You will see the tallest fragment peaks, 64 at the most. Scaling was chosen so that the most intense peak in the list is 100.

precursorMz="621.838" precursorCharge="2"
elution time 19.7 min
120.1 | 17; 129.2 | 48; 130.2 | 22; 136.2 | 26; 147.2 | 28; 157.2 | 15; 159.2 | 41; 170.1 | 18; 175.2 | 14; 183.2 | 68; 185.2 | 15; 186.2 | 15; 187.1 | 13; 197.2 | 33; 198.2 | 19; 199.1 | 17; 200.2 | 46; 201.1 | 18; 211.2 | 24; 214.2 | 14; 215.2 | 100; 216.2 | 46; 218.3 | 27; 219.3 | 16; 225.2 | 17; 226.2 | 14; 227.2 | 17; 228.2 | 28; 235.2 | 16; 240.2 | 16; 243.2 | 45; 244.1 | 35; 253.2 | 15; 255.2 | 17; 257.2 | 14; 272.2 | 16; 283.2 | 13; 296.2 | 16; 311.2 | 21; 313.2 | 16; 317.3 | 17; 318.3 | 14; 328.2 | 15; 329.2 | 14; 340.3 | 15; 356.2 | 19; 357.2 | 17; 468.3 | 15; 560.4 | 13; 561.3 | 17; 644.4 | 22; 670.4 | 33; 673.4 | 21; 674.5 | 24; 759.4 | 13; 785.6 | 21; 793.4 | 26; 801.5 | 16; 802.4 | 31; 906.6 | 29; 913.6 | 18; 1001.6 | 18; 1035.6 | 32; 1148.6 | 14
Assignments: y1 +K = 147.2, y2 +A = 218.3, y3 +V = 317.3, y5 +NE = 560.4, y6 +L = 673.4, y7 +Q = 801.5, b2 +EL = 243.2, y1-18 = 129.2, y2-18 = 200.2, b2-18 = 225.2, b3-18 = 296.2, a2 = 215.2
What it could be:
#1 ELAQQLNEVAK (0.99)
PTMs: none
Elemental formula: C53H91N15O19
Theoretical neutral mass: 1241.6616 Da
Explained intensity: 26%
Bond coverage: 7 of 10
Protein: FACT complex subunit (551612, A0A7M7TFV9)
Location: 486-496
Residues the ladder does not order: E1-L2, A3-Q4, N7-E8

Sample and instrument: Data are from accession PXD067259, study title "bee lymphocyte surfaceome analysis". The sample material stems from Apis mellifera. Conditions of this sample: material: hemocytes; extract: cell-surface tryptic shaving peptides. Protease for the digest: trypsin. Instrument and fragmentation method: Orbitrap Exploris 240, HCD. The fragment scans are low resolution (about ±0.5 m/z).